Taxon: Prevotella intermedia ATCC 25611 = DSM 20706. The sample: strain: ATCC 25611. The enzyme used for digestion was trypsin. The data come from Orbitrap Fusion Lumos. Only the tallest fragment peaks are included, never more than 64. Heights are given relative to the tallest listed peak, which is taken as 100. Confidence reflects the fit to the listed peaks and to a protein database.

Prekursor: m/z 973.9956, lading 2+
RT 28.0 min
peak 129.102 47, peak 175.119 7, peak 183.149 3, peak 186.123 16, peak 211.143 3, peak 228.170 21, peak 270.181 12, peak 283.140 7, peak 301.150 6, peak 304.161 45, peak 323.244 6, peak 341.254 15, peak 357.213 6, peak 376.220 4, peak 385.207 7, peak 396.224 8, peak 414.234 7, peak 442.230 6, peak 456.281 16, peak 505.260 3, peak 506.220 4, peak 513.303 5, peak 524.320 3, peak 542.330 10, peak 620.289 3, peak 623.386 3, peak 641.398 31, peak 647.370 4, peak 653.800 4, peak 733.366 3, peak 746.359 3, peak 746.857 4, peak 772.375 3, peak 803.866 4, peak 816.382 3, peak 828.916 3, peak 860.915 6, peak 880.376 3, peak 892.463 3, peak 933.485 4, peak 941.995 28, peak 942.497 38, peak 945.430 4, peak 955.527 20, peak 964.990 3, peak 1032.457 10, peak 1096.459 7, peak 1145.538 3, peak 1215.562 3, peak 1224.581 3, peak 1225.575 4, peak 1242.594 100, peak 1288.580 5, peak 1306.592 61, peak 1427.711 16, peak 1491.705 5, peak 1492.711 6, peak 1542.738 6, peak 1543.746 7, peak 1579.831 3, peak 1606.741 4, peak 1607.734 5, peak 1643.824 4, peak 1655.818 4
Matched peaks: y(1) +R (175.119) | y(2) +E (304.161) | y(4) +SD (506.220) | y(7) +M[+15.9949]NL (880.376) | y(9) +SE (1096.459) | y(11) +PL (1306.592) | y(11)^2+ (653.800) | y(13) +GK (1491.705) | y(13)^2+ (746.359) | y(14) +D (1606.741) | y(14)^2+ (803.866) | b(2) +VK (228.170) | b(3) +I (341.254) | b(4) +D (456.281) | b(5) +G (513.303) | b(6) +K (641.398) | b(15) (1643.824) | y(7)-CH4SO (816.382) | y(8)-CH4SO (945.430) | y(9)-CH4SO (1032.457) | y(10)-CH4SO (1145.538) | y(11)-CH4SO (1242.594) | y(11)-H2O (1288.580) | y(13)-CH4SO (1427.711) | y(14)-CH4SO (1542.738) | y(15)-CH4SO (1655.818) | b(2)-NH3 (211.143) | b(3)-H2O (323.244) | b(6)-H2O (623.386) | b(15)-CH4SO (1579.831) | precursor-CH4SO^2+ (941.995) | precursor-H2O^2+ (964.990) | internal-DGK (301.150) | internal-KID (357.213) | internal-KIDG (414.234) | y(13)^2+ M+1 (746.857) | precursor-CH4SO^2+ M+1 (942.497) | y(13) M+1 (1492.711) | y(14)-CH4SO M+1 (1543.746) | y(14) M+1 (1607.734)
Match: VKIDGKPLSEM[+15.9949]NLSDER, probability 99%
Mods: oxidation on M11
Elemental formula: C81H139N23O30S
Precursor mass error: -0.6 ppm
Share of listed intensity explained: 74%
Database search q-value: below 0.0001
Neutral mass: 1945.977 Da
Residues whose order the peaks leave open: V1-K2, P7-L8, S9-E10, M11-L13, S14-D15